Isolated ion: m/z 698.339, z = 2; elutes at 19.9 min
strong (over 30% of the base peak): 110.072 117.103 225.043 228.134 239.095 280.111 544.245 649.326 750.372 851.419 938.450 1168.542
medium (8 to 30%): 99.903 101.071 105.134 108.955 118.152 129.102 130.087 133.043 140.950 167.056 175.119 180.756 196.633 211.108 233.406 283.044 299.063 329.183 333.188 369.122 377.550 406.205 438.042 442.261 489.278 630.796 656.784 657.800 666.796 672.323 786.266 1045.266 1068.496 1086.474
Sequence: VQTESTTGSVGSSR
Confidence: very high
Close rivals: none
Monoisotopic mass: 1394.6638 Da
Matched intensity: 39%
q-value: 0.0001
Protein's organism: Sparus aurata
Measured neutral mass: 1394.663 Da
Order not shown by the fragments: V1-Q2, G8-V10, G11-S13
Identified fragments: y1 = 175.119, y4 = 406.205, y7 = 649.326, y8 = 750.372, y9 = 851.419, y10 = 938.450, y12 = 1168.542, b2 = 228.134, b3 = 329.183, b2-17 = 211.108, imm(Q) = 101.071

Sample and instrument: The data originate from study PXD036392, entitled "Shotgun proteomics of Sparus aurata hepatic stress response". The sample originates from Sparus aurata. Proteins were cut into peptides with trypsin. Instrument of acquisition: Q Exactive.